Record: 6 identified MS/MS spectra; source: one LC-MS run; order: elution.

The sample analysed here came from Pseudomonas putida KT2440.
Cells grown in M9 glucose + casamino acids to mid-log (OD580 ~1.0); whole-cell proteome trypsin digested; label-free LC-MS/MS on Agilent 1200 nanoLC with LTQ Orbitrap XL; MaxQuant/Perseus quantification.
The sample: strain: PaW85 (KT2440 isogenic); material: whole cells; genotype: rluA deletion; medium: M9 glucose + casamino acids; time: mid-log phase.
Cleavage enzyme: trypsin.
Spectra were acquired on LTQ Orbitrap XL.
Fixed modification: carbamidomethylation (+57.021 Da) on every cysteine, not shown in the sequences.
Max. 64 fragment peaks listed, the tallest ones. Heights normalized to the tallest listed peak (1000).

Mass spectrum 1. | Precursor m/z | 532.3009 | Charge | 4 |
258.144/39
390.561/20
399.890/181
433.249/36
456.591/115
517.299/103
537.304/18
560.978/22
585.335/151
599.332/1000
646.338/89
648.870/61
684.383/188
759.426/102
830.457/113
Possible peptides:
1. SLHRRPLAEHVAIEAAVEK - 90%
Peak annotations: 258.144 is y2-H2O; 399.890 is b10^3; 456.591 is b12^3; 517.299 is y5; 537.304 is b14^3; 560.978 is b15^3; 599.332 is b10^2; 646.338 is y6; 648.870 is b11^2; 684.383 is b12^2; 759.426 is y7; 830.457 is y8

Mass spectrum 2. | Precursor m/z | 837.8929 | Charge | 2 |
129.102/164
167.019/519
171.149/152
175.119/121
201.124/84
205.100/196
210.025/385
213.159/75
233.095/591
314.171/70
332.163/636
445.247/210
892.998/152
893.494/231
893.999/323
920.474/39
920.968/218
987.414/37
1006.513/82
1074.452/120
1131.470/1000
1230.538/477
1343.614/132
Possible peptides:
1. TMVLVGSSTTCTFDR - 99%
Peak annotations: 175.119 is y1; 205.100 is a2; 213.159 is internal VL; 233.095 is b2; 332.163 is b3; 445.247 is b4; 987.414 is y8; 1074.452 is y9; 1131.470 is y10; 1230.538 is y11; 1343.614 is y12

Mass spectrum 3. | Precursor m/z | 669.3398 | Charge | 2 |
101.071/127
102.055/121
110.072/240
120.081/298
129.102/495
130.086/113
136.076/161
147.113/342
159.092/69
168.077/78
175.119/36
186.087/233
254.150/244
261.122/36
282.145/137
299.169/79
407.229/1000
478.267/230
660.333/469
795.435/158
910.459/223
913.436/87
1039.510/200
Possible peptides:
1. QGIEDGFLAPYK - 99%
Peak annotations: 101.071 is a1; 102.055 is immonium E; 120.081 is immonium F; 129.102 is y1-H2O; 130.086 is y1-NH3; 136.076 is immonium Y; 147.113 is y1; 168.077 is b2-H2O; 186.087 is b2; 261.122 is internal PY; 282.145 is b3-NH3; 299.169 is b3; 407.229 is y3; 478.267 is y4; 660.333 is prec-H2O^2; 795.435 is y7; 910.459 is y8; 913.436 is b9-H2O; 1039.510 is y9

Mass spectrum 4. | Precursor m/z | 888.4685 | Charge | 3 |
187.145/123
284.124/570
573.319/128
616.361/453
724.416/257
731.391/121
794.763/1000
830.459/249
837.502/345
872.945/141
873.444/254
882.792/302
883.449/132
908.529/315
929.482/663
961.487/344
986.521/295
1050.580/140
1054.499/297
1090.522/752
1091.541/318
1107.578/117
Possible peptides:
1. (-17.03)-QVAPADKIIGVAQGNKEMVDVVGWR - 90%
Peak annotations: 284.124 is internal PAD; 616.361 is y5; 731.391 is y6; 794.763 is y22^3; 830.459 is y7; 872.945 is y16^2; 873.444 is y16^2 iso1; 882.792 is prec-NH3^3; 929.482 is y17^2; 961.487 is y8; 1090.522 is y9; 1107.578 is y20^2

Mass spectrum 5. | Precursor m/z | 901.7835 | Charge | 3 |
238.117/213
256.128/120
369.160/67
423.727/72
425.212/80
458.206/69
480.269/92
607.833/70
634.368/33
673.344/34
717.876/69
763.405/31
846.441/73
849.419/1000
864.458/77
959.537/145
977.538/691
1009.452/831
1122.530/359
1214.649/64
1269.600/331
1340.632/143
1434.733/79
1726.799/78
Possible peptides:
1. HAVGGVLETLPASMAFLCPNVNSYR - 90%
Peak annotations: 238.117 is internal PAS-H2O; 256.128 is internal PAS; 423.727 is b9-H2O^2; 425.212 is y3; 458.206 is internal PASMA; 480.269 is b10-H2O^2; 607.833 is b13-H2O^2; 634.368 is b7; 673.344 is b14-H2O^2; 717.876 is b15^2; 763.405 is b8; 846.441 is b9-H2O; 849.419 is y7; 864.458 is b9; 959.537 is b10-H2O; 977.538 is b10; 1009.452 is y8; 1122.530 is y9; 1214.649 is b13-H2O; 1269.600 is y10; 1340.632 is y11; 1434.733 is b15; 1726.799 is y15

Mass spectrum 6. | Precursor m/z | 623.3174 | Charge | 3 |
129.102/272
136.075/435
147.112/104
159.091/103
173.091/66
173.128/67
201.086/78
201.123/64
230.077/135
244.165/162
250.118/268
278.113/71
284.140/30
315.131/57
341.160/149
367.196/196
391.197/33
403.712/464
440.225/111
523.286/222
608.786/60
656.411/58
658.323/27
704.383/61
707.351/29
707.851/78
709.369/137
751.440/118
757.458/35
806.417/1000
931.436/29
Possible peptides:
1. NYLEWATALPWGVYGK - 90%
Peak annotations: 129.102 is y1-H2O; 136.075 is immonium Y; 147.112 is y1; 159.091 is immonium W; 173.091 is internal AT; 250.118 is a2; 278.113 is b2; 284.140 is internal PW; 341.160 is internal PWG; 367.196 is y3; 391.197 is b3; 403.712 is y7^2; 440.225 is internal PWGV; 523.286 is y5; 709.369 is y6; 806.417 is y7; 931.436 is b8-H2O